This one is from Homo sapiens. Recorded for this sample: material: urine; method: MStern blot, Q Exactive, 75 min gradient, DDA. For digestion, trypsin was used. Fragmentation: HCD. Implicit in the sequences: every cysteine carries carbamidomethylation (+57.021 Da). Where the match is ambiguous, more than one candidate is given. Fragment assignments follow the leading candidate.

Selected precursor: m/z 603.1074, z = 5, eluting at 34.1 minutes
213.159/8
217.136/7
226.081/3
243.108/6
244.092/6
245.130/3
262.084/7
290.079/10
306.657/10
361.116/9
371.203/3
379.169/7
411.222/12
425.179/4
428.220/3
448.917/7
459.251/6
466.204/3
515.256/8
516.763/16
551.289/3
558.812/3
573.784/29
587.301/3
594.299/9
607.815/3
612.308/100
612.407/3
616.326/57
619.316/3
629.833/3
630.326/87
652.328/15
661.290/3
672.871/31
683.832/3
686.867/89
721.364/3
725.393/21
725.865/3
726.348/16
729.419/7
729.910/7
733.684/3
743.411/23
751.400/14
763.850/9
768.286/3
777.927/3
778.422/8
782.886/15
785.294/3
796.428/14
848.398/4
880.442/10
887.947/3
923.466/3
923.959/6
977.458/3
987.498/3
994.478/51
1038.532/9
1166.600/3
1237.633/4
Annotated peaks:
mz,ion
612.308,y6
686.867,b12 2+
630.326,b11 2+
573.784,b10 2+
743.411,b13 2+
725.393,y7
516.763,b8 2+
796.428,y8
306.657,y6 2+
290.079,internal CE
594.299,y6-H2O
763.850,y14 2+
1038.532,y10
361.116,internal CEA
515.256,y5
778.422,y8-H2O
379.169,internal PSGH
262.084,internal CE-CO
243.108,internal QN
459.251,b7 2+
1237.633,y12
887.947,b15 2+
987.498,b17 2+
371.203,y3
683.832,y13 2+
466.204,internal PSGHS
923.466,b16 2+
1166.600,y11
619.316,y12 2+
428.220,y4
Leading candidate: FRVDRKDDGGIIICEAQNQALPSGHSK - confident
Mods: only the fixed ones
Elemental formula: C127H207N41O42S
Calculated mass: 3010.5043 Da
Error: -1.2 ppm
Cleavages seen: 16 of 26
Protein match: Cell adhesion molecule 4 (CADM4, Q8NFZ8)
Protein's organism: Homo sapiens
Observed mass: 3010.501 Da
Order not shown by the fragments: F1-D7, N18-Q19, H25-K27